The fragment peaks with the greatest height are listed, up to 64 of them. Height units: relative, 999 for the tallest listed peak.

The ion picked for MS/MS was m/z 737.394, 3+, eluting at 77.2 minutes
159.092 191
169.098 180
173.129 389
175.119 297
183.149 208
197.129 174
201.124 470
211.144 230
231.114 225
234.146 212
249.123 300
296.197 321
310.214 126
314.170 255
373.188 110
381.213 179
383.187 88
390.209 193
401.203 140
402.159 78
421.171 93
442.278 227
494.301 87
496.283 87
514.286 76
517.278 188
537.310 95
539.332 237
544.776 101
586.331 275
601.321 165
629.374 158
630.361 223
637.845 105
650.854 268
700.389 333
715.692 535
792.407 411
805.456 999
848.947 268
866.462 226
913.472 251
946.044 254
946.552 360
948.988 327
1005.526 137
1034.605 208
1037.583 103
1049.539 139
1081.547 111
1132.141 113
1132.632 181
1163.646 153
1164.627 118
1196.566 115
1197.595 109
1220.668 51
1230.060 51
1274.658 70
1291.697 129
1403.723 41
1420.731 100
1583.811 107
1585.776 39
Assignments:
201.124: b2
792.407: y12^2
173.129: a2
948.988: y15^2
296.197: b3-H2O
848.947: y13^2
314.170: int LAE
913.472: y14^2
630.361: y5
1034.605: y8
517.278: y4
1163.646: y9
401.203: int SLAE
1005.526: y16^2
1291.697: y10
1583.811: y12
637.845: y10-NH3^2
1420.731: y11
421.171: int YEQ
496.283: b5-H2O
514.286: b5
1274.658: y10-NH3
1403.723: y11-NH3
What it could be:
- LSLAEIYEQEYLKLNQQK (high)
Chemical formula: C100H160N24O32; Share of listed intensity explained: 36%; Cleavages seen: 11 of 17; Protein: U3 small nucleolar ribonucleoprotein protein MPP10 (Mphosph10, Q810V0); Residues: 468-485

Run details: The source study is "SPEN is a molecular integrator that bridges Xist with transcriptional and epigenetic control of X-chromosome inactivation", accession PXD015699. Sample source (organism): Mus musculus. Recorded for this sample: material: nuclear extract; extract: GFP-trap immunoprecipitate. The proteins were cleaved with trypsin. Fragment spectra were generated by HCD and measured on Q Exactive HF-X.